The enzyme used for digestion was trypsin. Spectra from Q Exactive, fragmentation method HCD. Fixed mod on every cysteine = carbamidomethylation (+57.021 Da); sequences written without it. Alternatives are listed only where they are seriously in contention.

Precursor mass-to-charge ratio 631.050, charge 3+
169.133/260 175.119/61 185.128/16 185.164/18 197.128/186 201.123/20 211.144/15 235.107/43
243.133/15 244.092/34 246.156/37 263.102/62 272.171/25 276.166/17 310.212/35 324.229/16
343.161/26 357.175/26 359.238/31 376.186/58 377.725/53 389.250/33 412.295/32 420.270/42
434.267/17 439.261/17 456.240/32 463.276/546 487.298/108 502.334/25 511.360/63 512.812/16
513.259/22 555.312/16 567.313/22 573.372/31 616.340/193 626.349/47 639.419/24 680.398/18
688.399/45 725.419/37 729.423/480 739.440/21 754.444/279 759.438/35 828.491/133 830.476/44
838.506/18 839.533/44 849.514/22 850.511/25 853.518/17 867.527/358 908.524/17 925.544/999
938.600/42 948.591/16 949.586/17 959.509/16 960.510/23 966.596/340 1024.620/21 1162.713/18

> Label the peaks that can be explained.
175.12 = y1+, 246.16 = y2+, 359.24 = y3+, 487.30 = y4+, 616.34 = y5+, 729.42 = y6+, 828.49 = y7+, 925.54 = y8+, 463.28 = y8++, 1024.62 = y9+, 512.81 = y9++, 412.30 = b4+, 511.36 = b5+, 639.42 = b6+, 754.44 = b7+, 377.73 = b7++, 867.53 = b8+, 434.27 = b8++, 966.60 = b9+, 1162.71 = b11+, 908.52 = y8-NH3+, 849.51 = b8-H2O+, 948.59 = b9-H2O+, 839.53 = a8+, 938.60 = a9+, 169.13 = int(VP-CO), 185.13 = int(IA), 197.13 = int(VP), 243.13 = int(LE), 244.09 = int(QD), 310.21 = int(LVP), 343.16 = int(VQD), 357.18 = int(QDL), 567.31 = int(PVLEQ), 680.40 = int(PVLEQI), 949.59 = b9-H2O+ iso1

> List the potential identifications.
KIGLVQDLVPVLEQIAR
Conf.: 99%
Another precursor seems to contribute: DFLLVGNGLEAADALITR (3+, m/z 630.01): 263.10 = b2+, 276.17 = y2+, 376.19 = b3+, 389.25 = y3+, 502.33 = y4+, 573.37 = y5+, 688.40 = y6+, 759.44 = y7+, 830.48 = y8+, 959.51 = y9+